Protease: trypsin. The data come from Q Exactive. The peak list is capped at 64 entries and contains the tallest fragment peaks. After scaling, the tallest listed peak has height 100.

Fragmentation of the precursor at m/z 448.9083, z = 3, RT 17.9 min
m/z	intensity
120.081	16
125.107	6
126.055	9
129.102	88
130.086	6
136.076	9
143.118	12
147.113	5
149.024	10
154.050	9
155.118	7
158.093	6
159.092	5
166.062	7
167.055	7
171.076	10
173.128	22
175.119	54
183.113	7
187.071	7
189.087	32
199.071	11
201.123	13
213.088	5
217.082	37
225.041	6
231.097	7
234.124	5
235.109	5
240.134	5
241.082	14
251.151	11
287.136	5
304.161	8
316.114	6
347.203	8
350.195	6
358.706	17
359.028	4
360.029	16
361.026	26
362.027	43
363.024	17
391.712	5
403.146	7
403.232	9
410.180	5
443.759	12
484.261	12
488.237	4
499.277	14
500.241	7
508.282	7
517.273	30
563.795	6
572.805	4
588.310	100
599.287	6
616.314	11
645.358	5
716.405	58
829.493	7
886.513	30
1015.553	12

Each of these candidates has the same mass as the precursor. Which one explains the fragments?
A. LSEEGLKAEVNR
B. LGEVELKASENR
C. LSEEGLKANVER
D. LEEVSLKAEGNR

C (LSEEGLKANVER).

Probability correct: 0.99
Fragment matches: 588.310 is y5, 716.405 is y6, 175.119 is y1, 217.082 is internal-SE, 189.087 is internal-SE-CO, 517.273 is y4, 886.513 is y8, 173.128 is a2, 358.706 is y6++, 499.277 is y9-H2O++, 201.123 is b2, 443.759 is y8++, 1015.553 is y9, 199.071 is internal-SE-H2O, 616.314 is y11++, 403.232 is y3, 304.161 is y2, 508.282 is y9++, 829.493 is y7, 183.113 is b2-H2O, 403.146 is internal-SEEG, 187.071 is internal-EG, 500.241 is y4-NH3, 563.795 is y10-H2O++, 350.195 is y6-NH3++, 158.093 is y1-NH3, 316.114 is internal-EEG, 287.136 is y2-NH3, 572.805 is y10++